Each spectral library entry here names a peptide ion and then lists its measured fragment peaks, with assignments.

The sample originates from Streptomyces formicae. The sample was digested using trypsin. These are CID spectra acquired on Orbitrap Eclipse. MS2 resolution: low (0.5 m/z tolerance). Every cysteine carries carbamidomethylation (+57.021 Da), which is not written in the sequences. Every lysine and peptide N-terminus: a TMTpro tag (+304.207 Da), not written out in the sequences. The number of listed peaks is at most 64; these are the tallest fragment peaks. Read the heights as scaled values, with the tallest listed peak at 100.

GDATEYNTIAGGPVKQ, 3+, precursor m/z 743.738
- (388.33,37) y4++
- (388.84,9)
- (416.70,14)
- (417.21,10)
- (445.33,12) y6++
- (445.77,12)
- (480.79,15) y7++
- (481.32,21)
- (569.75,19) b8-H2O++
- (570.29,25)
- (578.75,42) b8++
- (579.39,68) y2
- (580.14,8)
- (580.50,10)
- (626.40,100) b9-H2O++
- (626.90,82)
- (627.47,25)
- (629.47,18)
- (630.53,9)
- (635.30,46) b9++
- (635.90,50)
- (662.23,13)
- (662.77,15)
- (670.82,52)
- (671.31,88) b10++
- (671.87,15)
- (689.57,18)
- (691.37,43)
- (691.78,51)
- (695.30,67)
- (695.78,18)
- (699.37,21) b11++
- (699.87,21)
- (700.40,11)
- (708.99,20)
- (709.32,22)
- (717.49,9) y11-H2O++
- (718.02,25)
- (718.34,14)
- (719.49,12)
- (726.11,17)
- (727.85,24) b12++
- (728.40,55)
- (735.26,8)
- (775.49,66) y4
- (776.50,27)
- (814.58,11) y5-H2O
- (826.43,9)
- (832.44,23) y5
- (833.59,14) y5 isotope
- (889.56,57) y6
- (890.54,37) y6 isotope
- (960.61,47) y7
- (961.60,37) y7 isotope
- (1042.52,12)
- (1156.51,9) b8
- (1269.66,16) b9
- (1270.69,14) b9 isotope
- (1340.69,14) b10
- (1341.70,9) b10 isotope
- (1397.68,8) b11
- (1398.65,13)
- (1454.73,12) b12
- (1455.69,15)
ID confidence: 99%